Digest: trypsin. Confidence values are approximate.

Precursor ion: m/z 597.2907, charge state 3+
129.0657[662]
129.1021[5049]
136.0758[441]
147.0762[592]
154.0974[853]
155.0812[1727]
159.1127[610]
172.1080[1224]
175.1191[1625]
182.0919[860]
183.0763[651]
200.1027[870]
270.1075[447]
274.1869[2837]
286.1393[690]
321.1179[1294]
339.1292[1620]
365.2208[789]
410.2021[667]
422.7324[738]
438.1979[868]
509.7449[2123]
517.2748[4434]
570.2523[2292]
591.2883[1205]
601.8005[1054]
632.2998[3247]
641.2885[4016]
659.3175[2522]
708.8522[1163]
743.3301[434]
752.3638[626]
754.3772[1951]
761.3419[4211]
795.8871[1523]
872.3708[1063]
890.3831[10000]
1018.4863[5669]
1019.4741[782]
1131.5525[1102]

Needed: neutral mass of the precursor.
First m/z − 1.00728, then × 3: 1788.850 Da.

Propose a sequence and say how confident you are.
QASSVDAIKEEDGGEVR
ID confidence: high

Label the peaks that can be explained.
890.3831 (y8); 1018.4863 (y9); 517.2748 (y5); 761.3419 (y7); 641.2885 (b7-H2O); 632.2998 (y6); 274.1869 (y2); 659.3175 (y12 2+); 570.2523 (b6-H2O); 509.7449 (y9 2+); 754.3772 (b8-H2O); 175.1191 (y1); 795.8871 (y15 2+); 172.1080 (a2); 591.2883 (prec-H2O 3+); 708.8522 (y13 2+); 1131.5525 (y10); 872.3708 (y8-H2O); 601.8005 (y11 2+); 200.1027 (b2); 182.0919 (b2-H2O); 286.1393 (int(VDA)); 183.0763 (b2-NH3); 752.3638 (y14 2+); 270.1075 (b3-NH3); 743.3301 (y7-H2O)